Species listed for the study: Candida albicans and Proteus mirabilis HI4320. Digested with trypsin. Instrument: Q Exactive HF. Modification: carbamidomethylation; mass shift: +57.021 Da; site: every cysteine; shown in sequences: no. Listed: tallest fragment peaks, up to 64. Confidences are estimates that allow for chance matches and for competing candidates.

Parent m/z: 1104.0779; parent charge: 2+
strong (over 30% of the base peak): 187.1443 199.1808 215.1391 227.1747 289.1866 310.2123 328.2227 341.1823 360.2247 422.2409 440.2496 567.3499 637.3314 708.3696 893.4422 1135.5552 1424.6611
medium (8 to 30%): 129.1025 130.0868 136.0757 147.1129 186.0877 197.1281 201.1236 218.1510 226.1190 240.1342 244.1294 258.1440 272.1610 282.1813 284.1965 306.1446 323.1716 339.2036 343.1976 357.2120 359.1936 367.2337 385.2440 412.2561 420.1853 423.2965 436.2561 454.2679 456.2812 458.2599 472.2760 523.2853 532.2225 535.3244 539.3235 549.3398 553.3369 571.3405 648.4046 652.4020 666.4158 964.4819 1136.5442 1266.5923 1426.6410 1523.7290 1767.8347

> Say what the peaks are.
y(1) +K (147.1129); y(2) +A (218.1510); y(3) +A (289.1866); y(4) +A (360.2247); y(5) +Y (523.2853); y(6) +N (637.3314); y(7) +A (708.3696); y(9) +GQ (893.4422); y(10) +A (964.4819); y(12) +GN (1135.5552); y(13) +M (1266.5923); y(15) +GT (1424.6611); y(16) +V (1523.7290); b(2) +II (227.1747); b(3) +T (328.2227); y(1)-H2O (129.1025); y(1)-NH3 (130.0868); y(2)-NH3 (201.1236); y(3)-NH3 (272.1610); y(4)-NH3 (343.1976); b(3)-H2O (310.2123); b(4)-H2O (423.2965); b(6)-H2O (567.3499); b(7)-H2O (666.4158); a(2) (199.1808); internal-NA (186.0877); internal-IT-CO (187.1443); internal-IT-H2O (197.1281); internal-IT (215.1391); internal-GSV-H2O (226.1190); internal-IGS-H2O (240.1342); internal-GSV (244.1294); internal-IGS (258.1440); internal-YAA (306.1446); internal-IGSV (357.2120); internal-TIGS (359.1936); internal-ITIG (385.2440); internal-ANYA (420.1853); imm. Y (136.0757)

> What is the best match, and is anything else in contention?
IITIGSVVGTMGNAGQANYAAAK
P(correct): 0.99